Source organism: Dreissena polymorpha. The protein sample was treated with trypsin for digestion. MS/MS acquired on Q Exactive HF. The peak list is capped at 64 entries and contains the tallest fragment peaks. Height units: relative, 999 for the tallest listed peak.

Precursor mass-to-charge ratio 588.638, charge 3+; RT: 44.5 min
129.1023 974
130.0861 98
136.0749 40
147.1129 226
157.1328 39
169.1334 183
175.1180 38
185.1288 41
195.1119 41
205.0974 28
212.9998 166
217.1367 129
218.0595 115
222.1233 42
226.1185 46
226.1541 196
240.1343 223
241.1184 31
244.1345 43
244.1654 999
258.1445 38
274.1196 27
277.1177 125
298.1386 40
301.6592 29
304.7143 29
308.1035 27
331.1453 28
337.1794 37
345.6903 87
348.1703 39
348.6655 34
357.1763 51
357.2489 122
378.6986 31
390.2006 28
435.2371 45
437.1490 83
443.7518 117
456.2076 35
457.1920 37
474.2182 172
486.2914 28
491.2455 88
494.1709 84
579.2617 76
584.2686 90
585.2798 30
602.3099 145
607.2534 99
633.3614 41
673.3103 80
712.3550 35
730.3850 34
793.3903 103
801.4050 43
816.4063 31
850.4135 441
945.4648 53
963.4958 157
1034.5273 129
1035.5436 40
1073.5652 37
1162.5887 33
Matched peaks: 129.1023: y1-H2O; 130.0861: y1-NH3; 147.1129: y1; 157.1328: int AL-CO; 185.1288: int AL; 218.0595: int GC(cam); 226.1541: y2-H2O; 240.1343: b2-H2O; 241.1184: b2-NH3; 244.1654: y2; 258.1445: b2; 277.1177: int FE; 301.6592: b5 2+; 308.1035: int C(cam)F; 331.1453: int LGC(cam); 357.1763: b6-NH3 2+; 357.2489: y3; 390.2006: int FEL; 437.1490: int C(cam)FE; 456.2076: b4-H2O; 457.1920: b4-NH3; 474.2182: b4; 486.2914: y4; 494.1709: int GC(cam)FE; 585.2798: b5-NH3; 602.3099: b5; 633.3614: y5; 712.3550: b6-H2O; 793.3903: y6; 801.4050: b7; 850.4135: y7; 963.4958: y8; 1034.5273: y9; 1162.5887: y10
Plausible peptides:
#1 KETDKQALGC(cam)FELPK	99%
PTMs: carbamidomethylation on C10
Monoisotopic mass: 1762.8924 Da
Organism: Dreissena polymorpha
Residues the ladder does not order: K1-E2, T3-D4